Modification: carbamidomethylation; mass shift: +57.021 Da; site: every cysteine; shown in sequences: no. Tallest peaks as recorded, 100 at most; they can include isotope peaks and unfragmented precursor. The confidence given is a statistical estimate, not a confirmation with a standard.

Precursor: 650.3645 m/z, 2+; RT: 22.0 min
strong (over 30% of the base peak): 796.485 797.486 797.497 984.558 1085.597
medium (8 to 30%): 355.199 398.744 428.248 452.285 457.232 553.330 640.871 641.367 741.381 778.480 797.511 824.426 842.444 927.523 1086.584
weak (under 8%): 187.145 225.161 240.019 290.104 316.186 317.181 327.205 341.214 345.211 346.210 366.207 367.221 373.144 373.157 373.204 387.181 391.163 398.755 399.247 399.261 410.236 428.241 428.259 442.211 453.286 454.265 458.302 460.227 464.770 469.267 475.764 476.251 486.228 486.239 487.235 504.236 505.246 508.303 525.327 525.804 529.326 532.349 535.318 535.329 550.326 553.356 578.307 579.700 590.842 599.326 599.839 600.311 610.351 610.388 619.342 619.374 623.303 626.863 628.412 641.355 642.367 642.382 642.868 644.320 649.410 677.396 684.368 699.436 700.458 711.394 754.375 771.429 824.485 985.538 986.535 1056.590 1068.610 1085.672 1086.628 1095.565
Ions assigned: 345.21 (y3+ +TPK), 458.30 (y4+ +L), 529.33 (y5+ +A), 628.41 (y6+ +V), 699.44 (y7+ +A), 796.49 (y8+ +P), 398.76 (y8++), 927.52 (y9+ +M), 984.56 (y10+ +G), 1085.60 (y11+ +T), 599.84 (y12++ +L), 316.19 (b3+ +TLT), 373.20 (b4+ +G), 842.44 (b9+), 1056.59 (b11+ +LT), 327.21 (y3-H2O+), 610.39 (y6-H2O+), 341.21 (y7-H2O++), 778.48 (y8-H2O+), 590.84 (y12-H2O++), 355.20 (b4-H2O+), 486.24 (b5-H2O+), 824.43 (b9-H2O+), 187.15 (a2+), 641.37 (precursor-H2O++), 452.29 (int PAVAL), 553.33 (int PAVALT), 453.29 (int PAVAL iso1), 797.49 (y8+ iso1)
Best candidate: TLTGMPAVALTPK [very high, 99%]
Error: -9.5 ppm
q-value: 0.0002
Source protein: Probable glycine dehydrogenase (decarboxylating) subunit 2 (gcvPB, Q9A354)
Stretches of unproven order: P12-K13

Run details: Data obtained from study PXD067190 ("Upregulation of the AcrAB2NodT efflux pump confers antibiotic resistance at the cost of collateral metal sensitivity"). Taxonomy: Caulobacter vibrioides. Recorded for this sample: material: whole cells (total protein fraction). The digest was prepared with trypsin. These spectra were measured on timsTOF Pro.